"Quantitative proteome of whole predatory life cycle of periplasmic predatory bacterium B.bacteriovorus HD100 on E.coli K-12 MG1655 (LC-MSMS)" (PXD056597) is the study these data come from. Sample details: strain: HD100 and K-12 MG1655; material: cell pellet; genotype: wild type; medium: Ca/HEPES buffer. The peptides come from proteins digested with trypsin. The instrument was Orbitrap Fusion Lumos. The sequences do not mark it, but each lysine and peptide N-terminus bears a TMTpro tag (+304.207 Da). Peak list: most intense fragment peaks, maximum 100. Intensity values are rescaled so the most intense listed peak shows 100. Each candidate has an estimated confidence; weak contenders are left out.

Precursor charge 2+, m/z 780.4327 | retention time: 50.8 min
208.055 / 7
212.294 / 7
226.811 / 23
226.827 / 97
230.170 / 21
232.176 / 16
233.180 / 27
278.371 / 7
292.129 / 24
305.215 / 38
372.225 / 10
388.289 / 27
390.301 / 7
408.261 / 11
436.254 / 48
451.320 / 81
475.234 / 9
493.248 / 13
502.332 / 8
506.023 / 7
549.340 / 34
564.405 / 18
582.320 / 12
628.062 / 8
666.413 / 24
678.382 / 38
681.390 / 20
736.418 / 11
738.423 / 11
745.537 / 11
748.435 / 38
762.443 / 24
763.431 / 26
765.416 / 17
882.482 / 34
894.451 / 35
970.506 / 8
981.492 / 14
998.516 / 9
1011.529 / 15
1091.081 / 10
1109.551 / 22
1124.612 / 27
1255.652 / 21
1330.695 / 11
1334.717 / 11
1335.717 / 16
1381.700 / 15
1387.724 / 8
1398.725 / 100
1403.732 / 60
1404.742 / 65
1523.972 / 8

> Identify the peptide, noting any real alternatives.
MLESESQK
Match probability: 99%

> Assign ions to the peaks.
451.320 (y1); 436.254 (b1); 678.382 (b3); 305.215 (tag ion); 894.451 (b5); 882.482 (y5); 549.340 (b2); 1124.612 (y7); 666.413 (y3); 1109.551 (b7); 765.416 (b4); 1011.529 (y6); 981.492 (b6); 408.261 (a1)

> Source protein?
Chaperone protein ClpB (clpB, Q6MIV0), residues 553 to 560.

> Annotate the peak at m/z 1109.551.
Assignment for m/z 1109.551: b7, i.e. the first 7 residues (MLESESQ), charge 1+.

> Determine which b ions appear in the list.
b1, b2, b3, b4, b5, b6 and b7.